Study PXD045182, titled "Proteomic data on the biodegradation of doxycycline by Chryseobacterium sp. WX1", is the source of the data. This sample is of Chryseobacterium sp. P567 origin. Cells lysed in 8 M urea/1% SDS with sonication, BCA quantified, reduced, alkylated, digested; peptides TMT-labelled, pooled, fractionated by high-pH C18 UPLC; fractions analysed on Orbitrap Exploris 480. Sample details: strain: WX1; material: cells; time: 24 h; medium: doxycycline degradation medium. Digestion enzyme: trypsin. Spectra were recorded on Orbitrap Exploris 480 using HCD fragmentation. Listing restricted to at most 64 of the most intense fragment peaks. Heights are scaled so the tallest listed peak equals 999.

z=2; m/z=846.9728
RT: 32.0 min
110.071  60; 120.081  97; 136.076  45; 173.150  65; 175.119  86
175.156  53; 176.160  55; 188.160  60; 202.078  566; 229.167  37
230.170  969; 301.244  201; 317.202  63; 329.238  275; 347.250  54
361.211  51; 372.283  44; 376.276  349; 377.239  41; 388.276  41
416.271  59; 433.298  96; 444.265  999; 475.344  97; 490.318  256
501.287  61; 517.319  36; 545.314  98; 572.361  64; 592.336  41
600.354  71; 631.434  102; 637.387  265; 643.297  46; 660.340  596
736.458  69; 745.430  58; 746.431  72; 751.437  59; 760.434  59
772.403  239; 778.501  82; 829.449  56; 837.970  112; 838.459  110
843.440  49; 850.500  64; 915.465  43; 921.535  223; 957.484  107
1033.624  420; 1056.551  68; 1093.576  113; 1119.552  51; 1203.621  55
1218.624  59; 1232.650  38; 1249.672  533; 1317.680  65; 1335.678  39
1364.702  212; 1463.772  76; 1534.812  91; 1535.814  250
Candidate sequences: {"[TMT6plex]-VN[Deamidated]GVGDANVFGGK[TMT6plex]": "99%"}
Molecular formula: C69[13C]8H123N17[15N]2O23
Precursor mass error: +3.7 ppm
Matched intensity: 60%
Bond coverage: 11 of 12
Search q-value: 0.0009
Order not fixed by the main ion series: G5-D6
Fragment annotation:
376.28: y1
433.30: y2
490.32: y3
637.39: y4
736.46: y5
850.50: y6
921.54: y7
1093.58: y9
1249.67: y11
1364.70: y12
329.24: b1
444.27: b2
501.29: b3
600.35: b4
772.40: b6
843.44: b7
957.48: b8
1056.55: b9
1203.62: b10
1232.65: y11-NH3
301.24: a1
416.27: a2
572.36: a4
837.97: precursor-H2O^2
838.46: precursor-NH3^2
120.08: imm. F
230.17: tag ion